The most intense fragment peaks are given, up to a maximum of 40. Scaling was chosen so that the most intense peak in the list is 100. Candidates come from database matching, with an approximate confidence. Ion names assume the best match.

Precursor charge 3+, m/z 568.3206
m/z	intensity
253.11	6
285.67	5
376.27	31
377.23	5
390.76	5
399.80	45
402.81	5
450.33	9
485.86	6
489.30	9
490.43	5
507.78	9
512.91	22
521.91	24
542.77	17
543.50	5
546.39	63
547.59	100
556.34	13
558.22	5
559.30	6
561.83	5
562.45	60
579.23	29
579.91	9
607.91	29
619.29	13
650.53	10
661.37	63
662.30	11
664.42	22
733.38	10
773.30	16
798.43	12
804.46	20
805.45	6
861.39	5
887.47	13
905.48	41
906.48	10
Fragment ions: y1 376.27 | b1 377.23 | y5-H2O 2+ 390.76 | y5 2+ 399.80 | b5 2+ 402.81 | y6 2+ 450.33 | y7 2+ 485.86 | y2 489.30 | b7-H2O 2+ 512.91 | b7 2+ 521.91 | y8 2+ 542.77 | y3 546.39 | precursor-H2O 3+ 562.45 | b8 2+ 579.23 | b9 2+ 607.91 | b3 619.29 | y4 661.37 | y4 isotope 662.30 | b4 733.38 | y5 798.43 | b5 804.46 | b5 isotope 805.45 | b6-H2O 887.47 | b6 905.48 | b6 isotope 906.48
Peptide: [TMT6plex]-FIENATHDGLK[TMT6plex] [very high]
Modifications: a TMT 6/10/11-plex tag on the N-terminus and a TMT 6/10/11-plex tag on K11
Chemical formula: C71[13C]8H125N17[15N]2O22
Theoretical neutral mass: 1701.9456 Da
Matched intensity: 72%
Cleavages seen: 9 of 10
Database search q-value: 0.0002
Protein match: Acetyl-coenzyme A thioesterase (Acot12, Q99NB7)
Residues: 543-553
Observed mass: 1701.940 Da
Residues the ladder does not order: I2-E3

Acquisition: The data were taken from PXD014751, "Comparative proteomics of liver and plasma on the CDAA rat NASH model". This one is from Rattus norvegicus. Conditions of this sample: strain: Han Wistar (RjHan:WI); time: 12 weeks on diet; diet: CDAA and CSAA animals mixed in one TMT plex. Proteolysis: trypsin. How were the spectra acquired? On Orbitrap Fusion Lumos, using CID. Fragment masses are of low resolution, good to about 0.5 m/z.